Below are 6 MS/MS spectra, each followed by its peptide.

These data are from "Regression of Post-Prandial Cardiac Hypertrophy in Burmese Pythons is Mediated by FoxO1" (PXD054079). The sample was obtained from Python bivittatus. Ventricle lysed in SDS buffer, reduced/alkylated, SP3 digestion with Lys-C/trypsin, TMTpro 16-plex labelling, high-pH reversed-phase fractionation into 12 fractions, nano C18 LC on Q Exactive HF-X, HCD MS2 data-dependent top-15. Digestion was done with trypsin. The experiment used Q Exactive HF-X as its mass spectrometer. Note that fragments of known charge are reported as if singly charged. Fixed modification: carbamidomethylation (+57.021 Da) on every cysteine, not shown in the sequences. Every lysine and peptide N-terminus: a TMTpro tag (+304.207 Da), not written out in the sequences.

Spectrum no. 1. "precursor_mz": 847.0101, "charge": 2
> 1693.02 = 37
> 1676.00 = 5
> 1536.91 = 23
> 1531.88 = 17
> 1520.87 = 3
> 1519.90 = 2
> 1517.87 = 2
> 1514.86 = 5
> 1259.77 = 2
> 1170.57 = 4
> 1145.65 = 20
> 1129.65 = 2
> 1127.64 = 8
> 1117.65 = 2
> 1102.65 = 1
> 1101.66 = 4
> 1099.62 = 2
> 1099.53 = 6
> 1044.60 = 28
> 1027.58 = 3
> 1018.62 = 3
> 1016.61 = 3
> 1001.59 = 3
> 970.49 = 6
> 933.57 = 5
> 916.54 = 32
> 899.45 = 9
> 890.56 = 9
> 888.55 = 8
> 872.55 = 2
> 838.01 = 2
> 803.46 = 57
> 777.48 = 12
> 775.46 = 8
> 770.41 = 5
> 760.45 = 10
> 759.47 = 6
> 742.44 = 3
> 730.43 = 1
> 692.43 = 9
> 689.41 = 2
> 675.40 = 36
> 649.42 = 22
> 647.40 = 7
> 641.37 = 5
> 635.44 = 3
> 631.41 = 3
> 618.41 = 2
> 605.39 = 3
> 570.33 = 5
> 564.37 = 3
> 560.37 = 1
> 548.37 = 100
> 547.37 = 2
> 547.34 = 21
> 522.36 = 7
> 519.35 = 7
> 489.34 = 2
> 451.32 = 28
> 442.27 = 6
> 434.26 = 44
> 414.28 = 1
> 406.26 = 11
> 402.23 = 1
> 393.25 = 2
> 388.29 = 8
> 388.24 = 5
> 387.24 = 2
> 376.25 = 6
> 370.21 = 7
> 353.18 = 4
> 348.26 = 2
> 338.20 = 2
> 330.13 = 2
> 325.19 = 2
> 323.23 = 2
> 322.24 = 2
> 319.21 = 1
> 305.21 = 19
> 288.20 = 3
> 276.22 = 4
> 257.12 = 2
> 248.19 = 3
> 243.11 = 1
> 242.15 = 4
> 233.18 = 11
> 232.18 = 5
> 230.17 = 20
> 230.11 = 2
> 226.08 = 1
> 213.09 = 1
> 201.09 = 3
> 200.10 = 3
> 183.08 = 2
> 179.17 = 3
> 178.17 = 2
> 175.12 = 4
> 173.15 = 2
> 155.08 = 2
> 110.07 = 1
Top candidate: ELQQIQTPK (prob. 99%)
PTMs: only the fixed ones
Chemical formula: C63[13C]14H131N15[15N]4O22
Backbone bonds with an ion: 8 of 8
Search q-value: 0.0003
Protein's organism: Python bivittatus
Residues the ladder does not order: none
Fragment assignments:
int. QT 230.11
int. LQ 242.15
int. QQ 257.12
whole tag 305.21
int. LQQ 370.21
a1 406.26
b1 434.26
y1 451.32
a2 519.35
b2 547.34
y2 548.37
y3-H2O 631.41
a3 647.40
y3 649.42
b3 675.40
y4-H2O 759.47
y4-NH3 760.45
a4 775.46
y4 777.48
b4 803.46
prec-H2O++ 838.01
y5-H2O 872.55
a5 888.55
y5 890.56
b5 916.54
y6-NH3 1001.59
a6 1016.61
y6 1018.62
b6-NH3 1027.58
b6 1044.60
a7 1117.65
b7-H2O 1127.64
y7-NH3 1129.65
b7 1145.65
y8 1259.77
prec 1693.02

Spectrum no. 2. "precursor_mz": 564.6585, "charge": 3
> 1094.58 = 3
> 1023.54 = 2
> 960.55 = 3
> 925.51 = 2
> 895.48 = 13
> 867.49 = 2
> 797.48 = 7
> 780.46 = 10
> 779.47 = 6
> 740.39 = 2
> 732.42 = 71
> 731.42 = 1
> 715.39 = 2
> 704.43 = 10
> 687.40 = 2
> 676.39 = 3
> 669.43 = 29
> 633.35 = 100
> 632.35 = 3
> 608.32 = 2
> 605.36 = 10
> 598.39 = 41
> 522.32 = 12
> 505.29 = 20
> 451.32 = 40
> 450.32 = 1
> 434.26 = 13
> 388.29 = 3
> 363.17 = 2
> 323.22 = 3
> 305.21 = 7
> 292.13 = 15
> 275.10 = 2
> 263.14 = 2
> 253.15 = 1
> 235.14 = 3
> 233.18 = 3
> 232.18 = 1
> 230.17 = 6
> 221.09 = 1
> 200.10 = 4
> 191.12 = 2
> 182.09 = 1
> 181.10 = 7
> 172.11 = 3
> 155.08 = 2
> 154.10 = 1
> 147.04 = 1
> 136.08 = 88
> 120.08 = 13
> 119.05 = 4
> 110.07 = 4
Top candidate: EAQVYQAFK (prob. 99%)
PTMs: only the fixed ones
Chemical formula: C66[13C]14H124N14[15N]4O21
Backbone bonds with an ion: 8 of 8
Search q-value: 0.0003
Protein's organism: Python bivittatus
Residues the ladder does not order: none
Fragment assignments:
immonium F 120.08
immonium Y 136.08
int. AQ-CO 172.11
int. AQ 200.10
int. VY-CO 235.14
int. VY 263.14
int. YQ 292.13
whole tag 305.21
int. YQA 363.17
b1 434.26
y1 451.32
b2 505.29
y2 598.39
a3 605.36
b3 633.35
y3 669.43
a4 704.43
b4-NH3 715.39
b4 732.42
y4-H2O 779.47
y4-NH3 780.46
y4 797.48
a5 867.49
b5 895.48
y5 960.55
b6 1023.54
b7 1094.58

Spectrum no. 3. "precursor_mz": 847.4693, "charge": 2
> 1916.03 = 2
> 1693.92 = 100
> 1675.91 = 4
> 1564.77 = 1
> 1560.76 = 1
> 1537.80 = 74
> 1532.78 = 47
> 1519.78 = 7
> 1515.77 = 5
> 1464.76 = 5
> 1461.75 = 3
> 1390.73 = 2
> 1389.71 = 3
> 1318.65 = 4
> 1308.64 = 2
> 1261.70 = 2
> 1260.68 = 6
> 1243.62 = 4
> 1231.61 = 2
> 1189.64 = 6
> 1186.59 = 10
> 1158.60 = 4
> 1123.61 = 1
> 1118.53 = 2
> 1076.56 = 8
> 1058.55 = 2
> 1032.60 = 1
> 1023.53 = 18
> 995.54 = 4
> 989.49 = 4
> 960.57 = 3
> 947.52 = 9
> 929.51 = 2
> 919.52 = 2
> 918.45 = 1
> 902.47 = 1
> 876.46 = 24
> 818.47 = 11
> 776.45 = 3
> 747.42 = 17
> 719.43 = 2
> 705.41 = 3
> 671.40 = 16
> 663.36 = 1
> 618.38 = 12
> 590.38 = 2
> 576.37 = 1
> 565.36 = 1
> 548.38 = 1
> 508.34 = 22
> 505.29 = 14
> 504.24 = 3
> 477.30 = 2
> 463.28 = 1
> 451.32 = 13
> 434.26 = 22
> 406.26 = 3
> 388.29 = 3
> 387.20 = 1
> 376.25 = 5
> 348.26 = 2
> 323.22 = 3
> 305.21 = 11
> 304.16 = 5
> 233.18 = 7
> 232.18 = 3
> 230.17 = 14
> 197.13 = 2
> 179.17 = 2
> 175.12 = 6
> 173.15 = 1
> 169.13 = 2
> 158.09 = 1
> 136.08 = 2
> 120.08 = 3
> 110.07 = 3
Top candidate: EALEEFYGK (prob. 99%)
PTMs: only the fixed ones
Chemical formula: C66[13C]14H122N12[15N]4O23
Backbone bonds with an ion: 8 of 8
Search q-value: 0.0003
Protein's organism: Python bivittatus
Residues the ladder does not order: none
Fragment assignments:
immonium F 120.08
immonium Y 136.08
whole tag 305.21
a1 406.26
b1 434.26
y1 451.32
a2 477.30
b2 505.29
y2 508.34
a3 590.38
b3 618.38
y3 671.40
a4 719.43
b4 747.42
y4 818.47
b5 876.46
y5-H2O 929.51
y5 947.52
a6 995.54
b6 1023.53
y6-H2O 1058.55
y6 1076.56
a7 1158.60
b7 1186.59
y7 1189.64
b8 1243.62
y8 1260.68
prec 1693.92

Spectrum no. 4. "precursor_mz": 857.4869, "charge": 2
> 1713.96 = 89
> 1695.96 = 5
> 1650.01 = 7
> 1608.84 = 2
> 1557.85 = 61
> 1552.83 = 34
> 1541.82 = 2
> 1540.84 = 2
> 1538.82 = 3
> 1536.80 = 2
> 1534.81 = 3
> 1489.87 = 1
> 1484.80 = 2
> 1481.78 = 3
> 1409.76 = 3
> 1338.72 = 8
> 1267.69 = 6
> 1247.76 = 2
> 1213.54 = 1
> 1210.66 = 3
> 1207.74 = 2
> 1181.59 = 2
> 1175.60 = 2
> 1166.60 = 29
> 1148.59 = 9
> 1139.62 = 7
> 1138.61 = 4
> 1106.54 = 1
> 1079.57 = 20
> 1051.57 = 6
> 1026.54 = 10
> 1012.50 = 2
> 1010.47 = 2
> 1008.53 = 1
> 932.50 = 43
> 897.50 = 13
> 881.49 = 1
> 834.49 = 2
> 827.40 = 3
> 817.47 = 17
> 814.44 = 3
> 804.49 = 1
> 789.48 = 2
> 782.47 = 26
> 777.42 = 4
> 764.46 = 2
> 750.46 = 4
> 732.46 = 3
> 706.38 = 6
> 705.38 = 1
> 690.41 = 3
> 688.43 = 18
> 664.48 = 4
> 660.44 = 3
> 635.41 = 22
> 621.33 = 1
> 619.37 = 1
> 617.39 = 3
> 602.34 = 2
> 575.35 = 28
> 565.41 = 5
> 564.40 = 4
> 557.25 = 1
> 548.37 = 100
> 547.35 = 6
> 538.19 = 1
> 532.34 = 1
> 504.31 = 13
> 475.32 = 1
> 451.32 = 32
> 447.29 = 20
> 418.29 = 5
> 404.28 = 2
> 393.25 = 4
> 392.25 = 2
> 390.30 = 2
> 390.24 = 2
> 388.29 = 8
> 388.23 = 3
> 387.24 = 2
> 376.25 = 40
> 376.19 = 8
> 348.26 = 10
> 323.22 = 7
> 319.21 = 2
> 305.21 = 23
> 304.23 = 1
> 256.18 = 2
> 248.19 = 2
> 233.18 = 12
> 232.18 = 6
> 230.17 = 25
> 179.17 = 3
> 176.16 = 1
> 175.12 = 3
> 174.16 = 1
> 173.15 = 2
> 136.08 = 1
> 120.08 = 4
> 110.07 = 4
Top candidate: AAGALEDFSPK (prob. 99%)
PTMs: only the fixed ones
Chemical formula: C65[13C]14H126N14[15N]4O23
Backbone bonds with an ion: 10 of 10
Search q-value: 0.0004
Protein's organism: Python bivittatus
Residues the ladder does not order: none
Fragment assignments:
immonium F 120.08
whole tag 305.21
a1 348.26
b1 376.25
b2 447.29
y1 451.32
b3 504.31
a4 547.35
y2 548.37
b4 575.35
y3-H2O 617.39
y3 635.41
a5 660.44
b5 688.43
y4-H2O 764.46
y4 782.47
a6 789.48
b6 817.47
y5 897.50
b7 932.50
y6-H2O 1008.53
y6 1026.54
a8 1051.57
b8 1079.57
a9 1138.61
y7 1139.62
b9-H2O 1148.59
b9 1166.60
y8 1210.66
y9 1267.69
y10 1338.72
prec 1713.96

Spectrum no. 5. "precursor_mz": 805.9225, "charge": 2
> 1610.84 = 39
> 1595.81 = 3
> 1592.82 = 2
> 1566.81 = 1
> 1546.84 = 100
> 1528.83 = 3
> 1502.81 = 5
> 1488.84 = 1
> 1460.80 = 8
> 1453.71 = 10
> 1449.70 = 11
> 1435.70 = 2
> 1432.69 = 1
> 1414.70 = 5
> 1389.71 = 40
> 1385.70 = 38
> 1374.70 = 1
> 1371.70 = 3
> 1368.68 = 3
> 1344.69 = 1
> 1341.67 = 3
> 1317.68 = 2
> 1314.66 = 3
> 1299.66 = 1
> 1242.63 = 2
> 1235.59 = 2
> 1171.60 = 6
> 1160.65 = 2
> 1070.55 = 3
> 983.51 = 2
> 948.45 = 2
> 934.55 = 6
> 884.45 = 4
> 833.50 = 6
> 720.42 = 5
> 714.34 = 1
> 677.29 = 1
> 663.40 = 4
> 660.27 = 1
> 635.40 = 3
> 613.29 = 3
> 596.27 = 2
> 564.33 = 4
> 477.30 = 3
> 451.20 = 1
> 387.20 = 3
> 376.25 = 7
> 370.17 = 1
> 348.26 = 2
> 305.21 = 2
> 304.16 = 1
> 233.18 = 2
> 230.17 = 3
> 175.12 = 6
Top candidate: ATSVGITPEM[+15.9949]ER (prob. 90%)
PTMs: oxidation on M10
Chemical formula: C61[13C]7H116N16[15N]2O24S
Backbone bonds with an ion: 10 of 11
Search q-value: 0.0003
Protein's organism: Python bivittatus
Residues the ladder does not order: P8-E9
Fragment assignments:
y1 175.12
y2 304.16
whole tag 305.21
a1 348.26
b1 376.25
y3-CH4SO 387.20
y3 451.20
b2 477.30
b3 564.33
y5-CH4SO 613.29
a4 635.40
y5-NH3 660.27
b4 663.40
y5 677.29
y6-CH4SO 714.34
b5 720.42
b6 833.50
y8-CH4SO 884.45
b7 934.55
y8 948.45
y9-CH4SO 983.51
y10-CH4SO 1070.55
b9 1160.65
y11-CH4SO 1171.60
y11 1235.59
prec 1610.84

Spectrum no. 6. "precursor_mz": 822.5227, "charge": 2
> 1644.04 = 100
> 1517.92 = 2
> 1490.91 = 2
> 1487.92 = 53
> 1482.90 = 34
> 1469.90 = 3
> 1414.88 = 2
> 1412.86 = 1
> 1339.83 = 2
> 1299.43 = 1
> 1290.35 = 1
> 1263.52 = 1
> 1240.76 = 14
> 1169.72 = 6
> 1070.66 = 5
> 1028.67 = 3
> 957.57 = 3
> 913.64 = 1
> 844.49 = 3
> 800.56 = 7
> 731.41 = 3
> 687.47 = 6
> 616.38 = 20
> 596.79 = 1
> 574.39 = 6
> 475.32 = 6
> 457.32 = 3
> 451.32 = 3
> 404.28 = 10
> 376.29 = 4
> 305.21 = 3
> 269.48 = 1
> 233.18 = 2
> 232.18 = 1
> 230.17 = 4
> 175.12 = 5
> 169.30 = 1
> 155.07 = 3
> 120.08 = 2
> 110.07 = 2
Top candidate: VAVLLLDSALLGR (prob. 99%)
PTMs: only the fixed ones
Chemical formula: C69[13C]7H135N17[15N]2O20
Backbone bonds with an ion: 8 of 12
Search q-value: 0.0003
Protein's organism: Python bivittatus
Residues the ladder does not order: S8-G12
Fragment assignments:
y1 175.12
whole tag 305.21
a1 376.29
b1 404.28
b2 475.32
b3 574.39
y6 616.38
b4 687.47
y7 731.41
b5 800.56
y8 844.49
b6 913.64
y9 957.57
b7 1028.67
y10 1070.66
y11 1169.72
y12 1240.76
prec 1644.04